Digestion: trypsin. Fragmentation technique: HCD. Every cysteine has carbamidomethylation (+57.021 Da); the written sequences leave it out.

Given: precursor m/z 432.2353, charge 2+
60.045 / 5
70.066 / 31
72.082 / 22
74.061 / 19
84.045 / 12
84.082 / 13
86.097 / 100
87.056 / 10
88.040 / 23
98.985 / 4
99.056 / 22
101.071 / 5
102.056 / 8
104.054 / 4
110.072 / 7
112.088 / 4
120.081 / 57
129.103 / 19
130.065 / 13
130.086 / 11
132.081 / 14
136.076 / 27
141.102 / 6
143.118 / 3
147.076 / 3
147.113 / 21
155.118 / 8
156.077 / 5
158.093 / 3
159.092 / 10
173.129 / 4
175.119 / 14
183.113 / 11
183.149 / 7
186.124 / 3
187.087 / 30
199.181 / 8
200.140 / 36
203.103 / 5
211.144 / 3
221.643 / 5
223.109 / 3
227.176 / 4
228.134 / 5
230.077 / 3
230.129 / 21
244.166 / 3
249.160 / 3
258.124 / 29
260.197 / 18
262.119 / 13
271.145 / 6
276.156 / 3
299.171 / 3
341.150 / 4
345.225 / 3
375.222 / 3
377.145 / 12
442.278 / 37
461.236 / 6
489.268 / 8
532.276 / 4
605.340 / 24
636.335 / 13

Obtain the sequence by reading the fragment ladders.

The neutral mass of the precursor (m/z 432.2353, 2+) is 862.456 Da.

In the y series, reading runs from the C-terminus and begins at water plus a proton (19.018):
y1 147.113: +128.095 = K
y2 260.197: +113.084 = L/I
y3 375.222: +115.025 = D
y4 489.268: +114.046 = N
y5 636.335: +147.067 = F
Going from the last y ion to the whole peptide (MH+): 227.13 = a gap that fits A + R, or L/I + N, or Q + V (order open)

Result: [227.13 Da]FNDLK, incomplete where a mass is shown. Mass does not tell L from I, so L stands for either.

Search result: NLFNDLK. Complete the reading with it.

NL accounts for the 227.13 gap (calc. 227.127).
Peptide mass: 862.455 Da (calculated).

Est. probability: 98%
Annotation: 86.097 is immonium L/I | 120.081 is immonium F | 200.140 is a2 | 88.040 is immonium D | 147.113 is y1 | 129.103 is y1-H2O | 260.197 is y2 | 84.082 is immonium K-NH3 | 636.335 is y5 | 377.145 is internal FND | 130.086 is y1-NH3 | 87.056 is a1 | 489.268 is y4 | 228.134 is b2 | 375.222 is y3